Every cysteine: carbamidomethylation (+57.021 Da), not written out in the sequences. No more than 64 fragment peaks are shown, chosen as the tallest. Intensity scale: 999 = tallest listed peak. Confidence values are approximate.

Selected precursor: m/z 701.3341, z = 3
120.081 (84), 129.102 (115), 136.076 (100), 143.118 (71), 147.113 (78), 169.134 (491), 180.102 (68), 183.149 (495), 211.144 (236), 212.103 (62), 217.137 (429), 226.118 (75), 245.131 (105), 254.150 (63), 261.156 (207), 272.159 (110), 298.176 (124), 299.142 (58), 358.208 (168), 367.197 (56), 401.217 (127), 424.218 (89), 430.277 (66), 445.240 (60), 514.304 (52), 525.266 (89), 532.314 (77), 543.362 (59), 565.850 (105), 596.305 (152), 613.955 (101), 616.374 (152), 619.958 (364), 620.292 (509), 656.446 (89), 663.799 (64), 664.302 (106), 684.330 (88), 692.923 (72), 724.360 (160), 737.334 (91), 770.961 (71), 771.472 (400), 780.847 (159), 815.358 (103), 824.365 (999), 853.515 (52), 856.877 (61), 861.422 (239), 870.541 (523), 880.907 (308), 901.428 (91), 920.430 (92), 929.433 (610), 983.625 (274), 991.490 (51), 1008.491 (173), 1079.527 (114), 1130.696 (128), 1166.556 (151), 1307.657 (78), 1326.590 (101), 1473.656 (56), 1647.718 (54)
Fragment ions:
147.113  y_1
261.156  y_2
424.218  y_3
525.266  y_4
596.305  y_5
724.360  y_6
861.422  y_7
1008.491  y_8
1079.527  y_9
1166.556  y_10
1326.590  y_11
663.799  y_11++
1473.656  y_12
737.334  y_12++
780.847  y_13++
1647.718  y_14
824.365  y_14++
880.907  y_15++
929.433  y_16++
619.958  y_16+++
245.131  b_2
129.102  y_1-H2O
815.358  y_14-H2O++
920.430  y_16-H2O++
217.137  a_2
183.149  internal PL-CO
211.144  internal PL
298.176  internal PLS
120.081  F immonium
136.076  Y immonium
620.292  y_16+++ iso1
Top candidate: LMPLSSFCSAFHQATYNK (prob. 99%)
PTMs: only the fixed ones; Mass error: +2.1 ppm; Share of listed intensity explained: 62%; Bond coverage: 16 of 17; Protein match: DNA (cytosine-5)-methyltransferase 3A (DNMT3A, Q9Y6K1); Organism: Homo sapiens; Observed mass: 2100.980 Da

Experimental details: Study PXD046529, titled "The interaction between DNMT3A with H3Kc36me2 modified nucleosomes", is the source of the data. Organism: Homo sapiens. Conditions of this sample: material: recombinant DNMT3A1 (1-427) in complex with H3Kc36me2 nucleosomes; treatment: EDC/sulfo-NHS cross-linking; extract: gel bands above DNMT3A1 1-427, tryptic digest. The protease used was trypsin. Mass spectrometer: Orbitrap Fusion Lumos.